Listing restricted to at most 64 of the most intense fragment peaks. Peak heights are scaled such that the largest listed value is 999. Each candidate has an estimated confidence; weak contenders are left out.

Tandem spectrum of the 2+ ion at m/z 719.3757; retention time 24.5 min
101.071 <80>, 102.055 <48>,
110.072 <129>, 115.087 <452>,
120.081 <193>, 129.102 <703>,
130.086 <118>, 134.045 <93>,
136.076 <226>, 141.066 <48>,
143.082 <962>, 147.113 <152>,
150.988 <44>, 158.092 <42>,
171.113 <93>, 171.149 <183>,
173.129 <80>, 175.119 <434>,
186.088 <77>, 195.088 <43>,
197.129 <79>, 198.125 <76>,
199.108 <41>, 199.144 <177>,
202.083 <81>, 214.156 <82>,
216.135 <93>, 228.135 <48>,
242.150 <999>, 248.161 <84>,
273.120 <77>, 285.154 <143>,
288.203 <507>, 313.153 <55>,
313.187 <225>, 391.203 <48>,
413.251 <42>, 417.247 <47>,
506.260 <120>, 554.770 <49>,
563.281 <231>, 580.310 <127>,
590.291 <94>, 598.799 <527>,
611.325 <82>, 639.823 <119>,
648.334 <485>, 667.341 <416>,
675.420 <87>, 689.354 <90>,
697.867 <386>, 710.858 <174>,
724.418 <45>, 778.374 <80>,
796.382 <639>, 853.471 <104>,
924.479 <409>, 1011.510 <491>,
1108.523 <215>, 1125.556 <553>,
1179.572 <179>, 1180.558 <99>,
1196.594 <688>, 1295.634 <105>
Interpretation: [Carbamyl]-VVANSKESYELR
Match probability: 0.90
Elemental formula: C61H100N18O22 | Bonds covered: 11 of 11 | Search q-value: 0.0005 | Source protein: Large ribosomal subunit protein eL22 (Rpl22, P67984) | Protein positions: 102-113 | Protein's organism: Mus musculus | Order taken from the database: none
Peak labels: 102.055 (imm. E) | 115.087 (a1) | 136.076 (imm. Y) | 143.082 (b1) | 158.092 (y1-NH3) | 171.113 (int. VA) | 175.119 (y1) | 186.088 (int. AN) | 198.125 (int. SK-H2O) | 202.083 (int. NS) | 214.156 (a2) | 216.135 (int. SK) | 242.150 (b2) | 273.120 (int. ANS) | 285.154 (int. VAN) | 288.203 (y2) | 313.187 (b3) | 417.247 (y3) | 506.260 (y8++) | 554.770 (y9-NH3++) | 563.281 (y9++) | 580.310 (y4) | 590.291 (y10-NH3++) | 598.799 (y10++) | 639.823 (y11-NH3++) | 648.334 (y11++) | 667.341 (y5) | 710.858 (precursor-NH3++) | 778.374 (y6-H2O) | 796.382 (y6) | 924.479 (y7) | 1011.510 (y8) | 1108.523 (y9-NH3) | 1125.556 (y9) | 1179.572 (y10-NH3) | 1196.594 (y10)

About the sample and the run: Sample organism: Mus musculus. Recorded for this sample: strain: RAW264.7; material: macrophage cell line whole-cell lysate; time: 20 minutes; extract: anti-Gpr54 immunoprecipitation, on-bead tryptic digest. enzyme=trypsin. Tandem mass spectra were obtained on Q Exactive by means of HCD fragmentation.